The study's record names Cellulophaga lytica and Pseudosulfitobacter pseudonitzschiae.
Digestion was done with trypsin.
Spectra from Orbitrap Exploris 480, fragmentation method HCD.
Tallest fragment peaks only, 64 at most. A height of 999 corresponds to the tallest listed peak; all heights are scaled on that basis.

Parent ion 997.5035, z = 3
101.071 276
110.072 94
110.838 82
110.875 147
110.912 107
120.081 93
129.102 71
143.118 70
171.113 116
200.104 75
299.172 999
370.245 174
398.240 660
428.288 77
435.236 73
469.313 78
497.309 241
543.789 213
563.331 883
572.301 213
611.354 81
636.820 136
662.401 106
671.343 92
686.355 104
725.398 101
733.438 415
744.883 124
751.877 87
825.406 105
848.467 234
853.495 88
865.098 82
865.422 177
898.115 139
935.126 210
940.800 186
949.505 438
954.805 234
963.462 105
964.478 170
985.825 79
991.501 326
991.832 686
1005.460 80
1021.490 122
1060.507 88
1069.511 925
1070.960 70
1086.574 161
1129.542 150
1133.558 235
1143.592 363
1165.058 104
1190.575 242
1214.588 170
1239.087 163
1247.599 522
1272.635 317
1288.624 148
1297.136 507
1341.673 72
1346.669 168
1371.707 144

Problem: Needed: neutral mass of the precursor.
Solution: With 1.00728 as the proton mass, (m/z − 1.00728) × 3 = 2989.489 Da.

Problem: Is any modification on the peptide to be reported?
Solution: Modifications to report: none.

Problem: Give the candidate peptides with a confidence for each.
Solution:
  VAQVVNNKPDFEFMVEGHTDAVPYRK [99%]

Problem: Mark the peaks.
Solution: 101.071 = Q immonium; 110.072 = H immonium; 120.081 = F immonium; 129.102 = y1-H2O; 143.118 = a2; 171.113 = b2; 200.104 = int AQ; 299.172 = b3; 370.245 = a4; 398.240 = b4; 469.313 = a5; 497.309 = b5; 543.789 = y9(2+); 563.331 = y4; 572.301 = y10(2+); 611.354 = b6; 636.820 = y11(2+); 662.401 = y5; 671.343 = b12(2+); 686.355 = y12(2+); 725.398 = b7; 733.438 = y6; 744.883 = b13(2+); 751.877 = y13(2+); 825.406 = y14(2+); 848.467 = y7; 853.495 = b8; 898.115 = y23(3+); 940.800 = y24(3+); 949.505 = y8; 963.462 = y16(2+); 964.478 = y25(3+); 991.501 = precursor-H2O(3+); 991.832 = precursor-NH3(3+); 1021.490 = b18(2+); 1060.507 = y18-H2O(2+); 1069.511 = y18(2+); 1086.574 = y9; 1129.542 = b20(2+); 1133.558 = y19(2+); 1143.592 = y10; 1165.058 = b21(2+); 1190.575 = y20(2+); 1214.588 = b22(2+); 1239.087 = y21-NH3(2+); 1247.599 = y21(2+); 1272.635 = y11; 1288.624 = y22-NH3(2+); 1297.136 = y22(2+); 1341.673 = b12; 1346.669 = y23(2+); 1371.707 = y12